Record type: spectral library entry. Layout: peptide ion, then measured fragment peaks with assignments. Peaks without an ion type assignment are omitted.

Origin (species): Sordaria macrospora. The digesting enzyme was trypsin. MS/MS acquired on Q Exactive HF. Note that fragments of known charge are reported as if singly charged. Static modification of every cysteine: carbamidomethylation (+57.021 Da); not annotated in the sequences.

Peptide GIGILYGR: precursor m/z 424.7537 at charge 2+
```
86.097 ... 1000 "immonium L/I"
136.076 ... 175 "immonium Y"
143.118 ... 867 "a2"
158.093 ... 42 "y1-NH3"
171.113 ... 256 "b2"
175.121 ... 192 "y1"
215.114 ... 31 "y2-NH3"
228.135 ... 139 "b3"
232.140 ... 45 "y2"
284.198 ... 38 "int. IGI"
378.176 ... 46 "y3-NH3"
395.204 ... 159 "y3"
508.289 ... 343 "y4"
621.377 ... 40 "y5"
678.395 ... 446 "y6"
```
Chance of being right: 99%

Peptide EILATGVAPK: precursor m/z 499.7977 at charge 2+
```
70.066 ... 65 "immonium P"
72.082 ... 51 "immonium V"
84.081 ... 48 "immonium K-NH3"
86.097 ... 1000 "immonium L/I"
102.056 ... 16 "a1"
129.103 ... 123 "y1-H2O"
130.087 ... 19 "y1-NH3"
143.118 ... 16 "int. VA-CO"
147.113 ... 85 "y1"
157.134 ... 85 "int. LA-CO"
171.114 ... 56 "int. VA"
173.092 ... 35 "int. AT"
185.130 ... 106 "int. LA"
215.140 ... 814 "a2"
225.124 ... 85 "b2-H2O"
226.156 ... 78 "y2-H2O"
243.134 ... 229 "b2"
244.166 ... 520 "y2"
258.145 ... 40 "int. TGV"
313.188 ... 33 "y7-H2O(2+)"
315.204 ... 250 "y3"
329.182 ... 58 "int. ATGV"
338.208 ... 198 "b3-H2O"
356.220 ... 32 "b3"
409.246 ... 16 "b4-H2O"
414.274 ... 19 "y4"
471.293 ... 158 "y5"
572.341 ... 340 "y6"
625.373 ... 76 "y7-H2O"
643.379 ... 427 "y7"
738.452 ... 84 "y8-H2O"
739.439 ... 40 "y8-NH3"
756.465 ... 344 "y8"
```
Chance of being right: 99%

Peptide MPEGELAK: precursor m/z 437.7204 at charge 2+
```
70.066 ... 314 "immonium P"
84.045 ... 19 "immonium E-H2O"
84.082 ... 142 "immonium K-NH3"
86.097 ... 479 "immonium L/I"
102.056 ... 42 "immonium E"
104.054 ... 601 "immonium M"
129.103 ... 207 "y1-H2O"
130.087 ... 81 "y1-NH3"
147.114 ... 131 "y1"
157.134 ... 52 "int. LA-CO"
159.077 ... 53 "int. EG-CO"
185.130 ... 16 "int. LA"
187.072 ... 14 "int. EG"
199.107 ... 70 "int. PE-CO"
201.107 ... 24 "a2"
209.093 ... 23 "int. PE-H2O"
218.151 ... 67 "y2"
227.103 ... 74 "int. PE"
300.154 ... 15 "int. GEL"
331.234 ... 40 "y3"
371.191 ... 18 "int. GELA"
413.166 ... 63 "int. PEGE"
517.301 ... 142 "y5"
526.250 ... 42 "int. PEGEL"
597.292 ... 18 "int. PEGELA"
628.331 ... 24 "y6-H2O"
646.342 ... 153 "y6"
743.395 ... 1000 "y7"
```
Chance of being right: 99%

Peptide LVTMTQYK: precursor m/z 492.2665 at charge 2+
```
72.082 ... 406 "immonium V"
74.061 ... 37 "immonium T"
84.045 ... 62 "immonium Q-NH3"
84.082 ... 189 "immonium K-NH3"
86.097 ... 1000 "immonium L/I"
101.072 ... 69 "immonium Q"
129.103 ... 333 "y1-H2O"
130.087 ... 210 "y1-NH3"
136.076 ... 195 "immonium Y"
147.113 ... 339 "y1"
185.165 ... 627 "a2"
213.160 ... 176 "b2"
310.176 ... 101 "y2"
421.213 ... 40 "y3-NH3"
539.286 ... 109 "y4"
670.328 ... 47 "y5"
771.373 ... 303 "y6"
```
Chance of being right: 99%

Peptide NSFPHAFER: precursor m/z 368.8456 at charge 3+
```
84.045 ... 58 "immonium E-H2O"
87.056 ... 197 "a1"
102.056 ... 20 "immonium E"
110.072 ... 176 "immonium H"
112.088 ... 39 "immonium R-NH3"
120.081 ... 354 "immonium F"
158.093 ... 51 "y1-NH3"
174.089 ... 43 "a2"
175.119 ... 335 "y1"
209.103 ... 47 "int. HA"
235.120 ... 296 "int. PH"
287.135 ... 24 "y2-NH3"
304.163 ... 42 "y2"
451.229 ... 190 "y3"
522.267 ... 615 "y4"
659.327 ... 1000 "y5"
756.380 ... 887 "y6"
```
Chance of being right: 99%